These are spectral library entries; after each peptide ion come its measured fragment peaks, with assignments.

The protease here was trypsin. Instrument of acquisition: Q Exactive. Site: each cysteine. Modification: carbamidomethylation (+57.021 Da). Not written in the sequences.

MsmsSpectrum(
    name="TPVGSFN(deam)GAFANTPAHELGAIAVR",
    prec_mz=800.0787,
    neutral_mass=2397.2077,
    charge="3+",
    peak_mz=[169.134, 171.114, 175.120, 197.129, 199.109, 199.182, 210.026, 216.099, 227.176, 254.152, 280.167, 298.178, 345.228, 355.201, 442.234, 483.284, 561.310, 567.327, 571.295, 586.371, 617.855, 660.285, 699.452, 710.391, 759.399, 766.401, 783.927, 784.429, 791.412, 794.075, 794.415, 819.951, 828.497, 832.389, 841.374, 841.873, 847.958, 850.403, 862.390, 872.485, 896.964, 905.471, 906.485, 965.558, 975.475, 978.998, 1022.518, 1023.032, 1036.023, 1036.584, 1042.025, 1043.598, 1050.521, 1051.034, 1092.049, 1100.573, 1116.608, 1133.646, 1172.642, 1234.699, 1348.754, 1372.714, 1419.783, 1420.753],
    abundance=[26, 38, 27, 19, 47, 7, 18, 6, 5, 6, 6, 26, 13, 15, 5, 17, 5, 36, 15, 26, 14, 5, 36, 8, 7, 39, 18, 19, 6, 18, 35, 5, 33, 6, 6, 8, 41, 5, 8, 7, 14, 57, 15, 26, 5, 30, 20, 16, 6, 5, 15, 16, 7, 62, 12, 21, 5, 100, 13, 16, 25, 8, 17, 8],
    ion=["PV-28 internal", "a2", "y1", "PV internal", "b2", "", "", "NT internal", "", "PVG internal", "b3-18", "b3", "y3", "b4", "b5", "y9^2+", "", "y11^2+", "b6-18", "y6", "y12^2+", "", "y7", "y14^2+", "", "y23^3+", "y15^2+", "y15^2+ 13C", "", "prec-18^3+", "prec-17^3+", "", "y8", "b9", "b17-18^2+", "b17-17^2+", "y17^2+", "b17^2+", "", "", "y18-17^2+", "y18^2+", "", "y9", "", "y19^2+", "y20^2+", "", "", "y10", "y21-18^2+", "", "", "y21^2+", "y22-17^2+", "y22^2+", "y11-17", "y11", "", "y12", "y13", "", "y14", ""]
)
Confidence: very high

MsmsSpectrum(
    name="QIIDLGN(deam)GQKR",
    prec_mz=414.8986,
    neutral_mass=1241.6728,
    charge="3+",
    peak_mz=[86.097, 92.017, 101.006, 101.072, 104.054, 110.072, 120.082, 129.066, 129.103, 136.076, 147.114, 173.130, 175.091, 175.120, 183.114, 196.145, 197.130, 201.124, 203.980, 210.026, 211.010, 213.004, 214.156, 224.140, 229.119, 241.999, 242.152, 244.652, 246.157, 249.987, 268.984, 281.960, 293.651, 299.970, 301.012, 302.166, 303.216, 306.007, 306.507, 307.004, 330.676, 334.011, 337.225, 344.978, 359.241, 386.993, 387.219, 393.859, 402.896, 408.902, 444.732, 452.253, 487.300, 488.297, 501.274, 536.286, 600.386, 603.325, 608.344, 619.326, 622.359, 660.346, 773.433, 888.459],
    abundance=[100, 4, 4, 6, 8, 3, 4, 9, 7, 5, 3, 3, 3, 16, 5, 16, 25, 33, 4, 27, 23, 4, 16, 9, 20, 3, 3, 16, 4, 3, 5, 8, 3, 5, 3, 19, 4, 5, 6, 6, 27, 7, 4, 12, 6, 8, 29, 4, 3, 11, 32, 30, 7, 20, 11, 6, 5, 19, 5, 3, 3, 41, 8, 8],
    ion=["imm(L/I)", "", "", "a1", "", "", "", "", "", "", "", "", "", "y1", "", "", "", "ID-28 internal", "", "", "", "", "a2", "b2-18", "ID internal", "", "b2", "y4^2+", "", "", "", "", "y5-17^2+", "", "", "y5^2+", "y2", "", "", "", "y6^2+", "", "b3-18", "", "", "", "y7^2+", "", "", "prec-18^3+", "y8^2+", "b4-18", "", "y4", "y9^2+", "", "", "y5", "", "", "b6-18", "y6", "y7", "y8"]
)
Confidence: very high

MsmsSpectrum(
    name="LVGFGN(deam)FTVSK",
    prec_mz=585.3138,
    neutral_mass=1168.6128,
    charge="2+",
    peak_mz=[84.045, 84.082, 85.012, 86.097, 87.056, 92.018, 96.836, 101.072, 102.056, 110.072, 120.082, 129.103, 134.994, 136.077, 147.114, 152.072, 159.093, 173.130, 175.120, 176.021, 177.103, 178.054, 183.114, 184.041, 185.166, 186.088, 186.125, 201.124, 203.021, 207.114, 210.026, 211.011, 213.161, 229.001, 229.120, 234.146, 241.999, 270.183, 283.146, 287.027, 330.184, 333.214, 345.230, 360.200, 382.179, 389.256, 434.263, 439.199, 450.731, 474.270, 550.231, 568.235, 581.333, 660.350, 696.354, 706.324, 724.337, 753.382, 823.413, 900.439, 957.472, 970.481, 1056.526, 1057.522],
    abundance=[5, 2, 5, 100, 2, 7, 5, 6, 4, 5, 32, 9, 5, 6, 2, 2, 2, 5, 9, 5, 6, 5, 2, 20, 82, 2, 2, 18, 8, 2, 21, 3, 25, 2, 4, 10, 10, 7, 5, 4, 2, 2, 4, 10, 2, 2, 8, 2, 2, 5, 2, 2, 13, 15, 6, 2, 2, 16, 15, 5, 48, 12, 6, 16],
    ion=["", "imm(K-17)", "", "imm(L/I)", "", "", "", "", "", "", "imm(F)", "y1-18", "", "", "y1", "", "", "TV-28 internal", "", "", "", "", "TV-18 internal", "", "a2", "", "", "TV internal", "", "", "", "", "b2", "", "", "y2", "", "b3", "", "", "", "y3", "", "", "", "", "y4", "", "y8^2+", "b5", "", "", "y5", "", "y6", "", "", "y7", "", "", "y9", "", "", ""]
)
Confidence: very high

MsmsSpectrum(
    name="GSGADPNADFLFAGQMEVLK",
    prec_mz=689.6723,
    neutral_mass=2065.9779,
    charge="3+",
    peak_mz=[147.113, 159.092, 169.061, 169.134, 184.072, 186.088, 191.118, 201.124, 210.026, 212.103, 219.113, 233.165, 244.093, 244.166, 245.128, 257.125, 260.198, 261.090, 283.139, 311.172, 316.004, 359.266, 360.160, 370.137, 388.146, 398.168, 446.172, 488.310, 545.238, 608.275, 619.350, 629.274, 631.353, 649.371, 658.328, 673.799, 683.650, 730.354, 734.324, 747.409, 763.338, 767.300, 785.310, 795.366, 798.373, 804.430, 816.445, 846.881, 855.885, 868.377, 872.445, 873.455, 875.469, 903.393, 914.369, 915.355, 932.375, 940.937, 969.451, 972.558, 973.580, 1022.540, 1027.451, 1045.463],
    abundance=[25, 9, 12, 10, 13, 9, 15, 9, 12, 9, 9, 7, 16, 19, 11, 7, 23, 8, 12, 10, 9, 15, 10, 9, 14, 42, 8, 12, 20, 13, 25, 16, 8, 9, 11, 10, 15, 15, 8, 9, 8, 9, 25, 7, 34, 100, 8, 17, 24, 7, 8, 34, 78, 15, 11, 13, 47, 9, 9, 11, 7, 53, 14, 46],
    ion=["y1", "", "", "", "b3-18", "NA internal", "FA-28 internal", "", "", "PN internal", "FA internal", "", "GAD internal", "", "", "AGQ internal", "y2", "ME internal", "PNA internal", "", "", "y3", "MEV internal", "b5-18", "b5", "ADPN internal", "GQME internal", "y4", "PNADF internal", "", "y5", "", "", "", "", "", "", "", "", "y6", "", "b9-18", "b9", "", "", "y7", "", "", "", "", "", "", "y8", "", "b10-18", "b10-17", "b10", "", "", "", "", "y9", "b11-18", "b11"]
)
Confidence: high

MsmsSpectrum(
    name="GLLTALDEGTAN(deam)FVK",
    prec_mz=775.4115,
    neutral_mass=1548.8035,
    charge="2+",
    peak_mz=[110.071, 120.081, 129.103, 130.086, 136.076, 143.118, 145.097, 147.113, 171.113, 173.092, 175.119, 178.054, 187.144, 189.087, 197.129, 201.124, 210.026, 215.139, 216.098, 217.083, 239.177, 242.150, 246.093, 246.182, 268.165, 283.144, 284.198, 286.177, 297.194, 315.207, 325.188, 343.199, 367.235, 385.245, 393.251, 410.277, 438.273, 456.284, 488.715, 508.280, 541.375, 551.354, 579.315, 736.406, 737.391, 848.415, 865.444, 866.430, 873.547, 980.471, 981.460, 1001.588, 1002.588, 1022.562, 1093.551, 1094.543, 1095.532, 1115.681, 1164.590, 1165.585, 1202.708, 1265.625, 1266.628, 1303.751],
    abundance=[21, 31, 49, 26, 48, 48, 12, 52, 63, 32, 21, 10, 21, 9, 10, 9, 54, 34, 9, 19, 11, 11, 11, 20, 20, 8, 49, 10, 11, 8, 38, 10, 22, 28, 64, 9, 52, 23, 9, 48, 9, 17, 25, 19, 38, 12, 12, 43, 10, 44, 100, 12, 19, 11, 31, 89, 11, 9, 28, 57, 23, 12, 56, 8],
    ion=["", "imm(F)", "y1-18", "y1-17", "", "a2", "TA-28 internal", "y1", "b2", "TA internal", "", "", "LT-28 internal", "", "LT-18 internal", "", "", "LT internal", "", "", "", "", "", "y2", "LTA-18 internal", "", "b3", "LTA internal", "", "", "", "", "b4-18", "b4", "y3", "", "b5-18", "b5", "", "y4", "", "b6-18", "y5", "", "y7", "y8-18", "", "y8", "", "", "y9", "", "", "", "", "y10", "", "", "", "y11", "", "", "y12", ""]
)
Confidence: very high